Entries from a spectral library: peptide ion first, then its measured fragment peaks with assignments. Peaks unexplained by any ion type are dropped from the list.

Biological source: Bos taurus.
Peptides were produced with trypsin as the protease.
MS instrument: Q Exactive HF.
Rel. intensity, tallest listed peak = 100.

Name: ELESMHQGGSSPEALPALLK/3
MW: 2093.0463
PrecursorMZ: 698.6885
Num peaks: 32
147.113 24 y1
157.098 8 internal SP-CO
157.134 12 internal AL-CO
169.097 21 internal PA
185.092 9 internal SP
185.130 9 internal AL
199.108 27 internal PE-CO
215.139 67 a2
225.123 14 b2-H2O
227.102 45 internal PE
243.134 22 b2
260.198 12 y2
282.182 23 internal ALP
298.140 27 internal PEA
373.277 8 y3
395.264 13 internal LPAL
411.226 14 internal PEAL
476.296 100 y9^2+
541.369 90 y5
654.456 25 y6
709.299 11 b6-H2O
725.490 61 y7
836.521 10 y8-H2O
837.347 12 b7-H2O
854.529 34 y8
926.472 10 y18^2+
951.400 12 b9-H2O
951.586 65 y9
1038.418 20 b10-H2O
1125.464 32 b11-H2O
1143.467 12 b11
1239.685 11 y13
How sure: almost certain, 99%

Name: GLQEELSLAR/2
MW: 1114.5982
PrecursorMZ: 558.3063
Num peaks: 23
84.045 24 immonium E-H2O
86.097 100 immonium L/I
101.071 42 immonium Q
102.055 19 immonium E
143.118 36 a2
158.092 4 y1-NH3
171.112 21 b2
173.129 5 internal LS-CO
175.119 22 y1
183.113 4 internal LS-H2O
201.123 15 internal LS
243.133 6 internal EL
246.156 10 y2
258.109 7 internal QE
299.172 11 b3
359.238 6 y3
387.149 5 internal QEE
446.273 19 y4
464.249 20 y8-H2O^2+
688.403 17 y6
817.433 23 y7
928.470 6 y8-NH3
945.505 7 y8
How sure: almost certain, 99%

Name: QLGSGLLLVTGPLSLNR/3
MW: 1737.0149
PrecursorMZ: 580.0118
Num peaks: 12
175.119 67 y1
350.213 26 y6^2+
428.249 23 internal LSLN
489.274 23 y4
539.283 25 b6-NH3
556.310 27 b6
602.359 20 y5
651.381 25 b7-H2O
699.423 87 y6
756.441 77 y7
782.468 21 b8
857.482 100 y8
How sure: almost certain, 99%

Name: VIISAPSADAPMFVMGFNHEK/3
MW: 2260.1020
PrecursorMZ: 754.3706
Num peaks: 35
157.097 4 internal PS-CO
167.081 6 internal PS-H2O
169.097 4 internal AP
183.113 13 internal IS-H2O
185.092 10 internal PS
185.164 100 a2
201.123 8 internal IS
213.159 92 b2
238.118 12 internal SAP-H2O
256.128 7 internal SAP
258.144 11 y2-H2O
276.155 5 y2
326.244 10 b3
345.139 5 internal SADA
371.155 43 internal PSAD
395.267 9 b4-H2O
396.189 6 y3-NH3
413.213 7 y3
413.275 5 b4
442.192 32 internal PSADA
466.300 6 b5-H2O
527.258 14 y4
668.803 24 y11^2+
704.321 10 y12^2+
797.352 5 y14^2+
840.871 6 y15^2+
880.396 9 y16-H2O^2+
880.885 8 y16-NH3^2+
889.396 58 y16^2+
924.917 9 y17^2+
968.425 8 y18^2+
1319.584 7 y11-NH3
1336.601 52 y11
1407.639 12 y12
1522.656 6 y13
How sure: highly likely, 90%